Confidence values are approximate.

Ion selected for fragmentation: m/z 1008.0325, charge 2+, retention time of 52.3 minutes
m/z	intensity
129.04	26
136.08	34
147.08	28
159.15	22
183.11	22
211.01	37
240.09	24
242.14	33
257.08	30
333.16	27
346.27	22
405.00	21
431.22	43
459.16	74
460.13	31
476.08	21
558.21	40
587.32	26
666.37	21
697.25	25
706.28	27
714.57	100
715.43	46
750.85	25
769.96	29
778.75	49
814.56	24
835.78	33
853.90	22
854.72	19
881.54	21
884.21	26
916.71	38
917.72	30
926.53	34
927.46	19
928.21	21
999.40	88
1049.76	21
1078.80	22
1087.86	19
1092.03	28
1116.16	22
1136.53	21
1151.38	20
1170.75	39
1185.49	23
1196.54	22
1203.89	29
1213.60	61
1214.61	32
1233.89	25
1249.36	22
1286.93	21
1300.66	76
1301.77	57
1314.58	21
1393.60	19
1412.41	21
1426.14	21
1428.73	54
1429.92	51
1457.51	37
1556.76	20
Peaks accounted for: y1+ (147.08); y3+ (333.16); y6+ (558.21); y7+ (714.57); y9+ (926.53); y12+ (1213.60); y13+ (1300.66); y14+ (1428.73); y15+ (1556.76); y15++ (778.75); y16++ (835.78); b2+ (183.11); b3+ (346.27); b4+ (459.16); b5+ (587.32); b13+ (1457.51); y1-H2O+ (129.04); y12-NH3+ (1196.54); b6-H2O+ (697.25); b11-NH3+ (1185.49); a4+ (431.22); parent-H2O++ (999.40); Imm-Y (136.08); b4+ isotope (460.13); y9+ isotope (927.46); y12+ isotope (1214.61); y13+ isotope (1301.77); y14+ isotope (1429.92)
Top candidate: (-17.03)-QAYLQQSGTELVRPGASVK (firm)
Elemental formula: C88H143N25O29 | Calculated monoisotopic mass: 2014.0484 Da | Error: +1.0 ppm | Share of listed intensity explained: 56% | Cleavages seen: 11 of 18 | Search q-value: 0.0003 | Protein match: Anti-HIV fusion peptide monocolonal anitbody heavy chain vFP4.01 (A0A2S0DFI5) | Location: 1-19 | Organism: Mus musculus

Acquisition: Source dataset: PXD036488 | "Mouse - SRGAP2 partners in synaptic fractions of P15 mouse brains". Sample from Mus musculus. Conditions of this sample: strain: Swiss; material: brain synaptic membrane fraction; time: postnatal day 15; extract: co-immunoprecipitation, on-bead tryptic digest. Protease used: trypsin. Instrument = Orbitrap Fusion; fragmentation = HCD. Expect fragment mass errors of up to 0.5 m/z.